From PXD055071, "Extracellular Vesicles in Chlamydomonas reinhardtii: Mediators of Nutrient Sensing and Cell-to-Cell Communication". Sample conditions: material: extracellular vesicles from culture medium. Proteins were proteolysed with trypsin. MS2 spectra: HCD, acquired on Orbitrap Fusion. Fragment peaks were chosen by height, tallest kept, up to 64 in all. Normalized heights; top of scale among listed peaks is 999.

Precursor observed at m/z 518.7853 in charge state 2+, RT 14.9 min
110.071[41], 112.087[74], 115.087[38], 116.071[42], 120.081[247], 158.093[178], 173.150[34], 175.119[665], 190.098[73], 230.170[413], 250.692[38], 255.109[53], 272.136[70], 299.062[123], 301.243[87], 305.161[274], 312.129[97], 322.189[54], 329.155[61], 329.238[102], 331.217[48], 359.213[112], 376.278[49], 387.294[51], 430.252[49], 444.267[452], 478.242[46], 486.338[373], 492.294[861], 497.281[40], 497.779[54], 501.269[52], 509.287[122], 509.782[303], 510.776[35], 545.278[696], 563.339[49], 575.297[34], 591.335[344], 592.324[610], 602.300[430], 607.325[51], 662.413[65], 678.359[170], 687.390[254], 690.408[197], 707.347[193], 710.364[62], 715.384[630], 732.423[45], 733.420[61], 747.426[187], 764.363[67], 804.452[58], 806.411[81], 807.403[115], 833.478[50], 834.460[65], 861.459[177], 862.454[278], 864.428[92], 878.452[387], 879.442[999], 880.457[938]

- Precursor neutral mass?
  1035.556 Da = 2 × (m/z − 1.00728).

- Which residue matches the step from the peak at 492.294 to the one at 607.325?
  Peak-to-peak difference 115.031; matches aspartate (D), residue mass 115.027.

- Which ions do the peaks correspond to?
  {"y1 +R": 175.119, "y2 +F": 322.189, "y4 +GI": 492.294, "y5 +D": 607.325, "y6 +A": 678.359, "b1 +[+229.1629]-E": 359.213, "b2 +A": 430.252, "b3 +D": 545.278, "b4 +G": 602.300, "b5 +I": 715.384, "b6 +F": 862.454, "y1-NH3": 158.093, "y2-NH3": 305.161, "a1": 331.217, "a5": 687.390, "a6": 834.460, "precursor-H2O^2+": 509.782, "imm R-NH3": 112.087, "imm F": 120.081, "cleaved tag": 230.170}

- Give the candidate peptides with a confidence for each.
  [+229.1629]-EADGIFR
Assignment confidence: 0.99
Probable second peptide in the scan: [+229.1629]-VDFVGNR (2+), giving b2 444.267, b3 591.335, y5 592.324, b4 690.408, y6 707.347, b5 747.426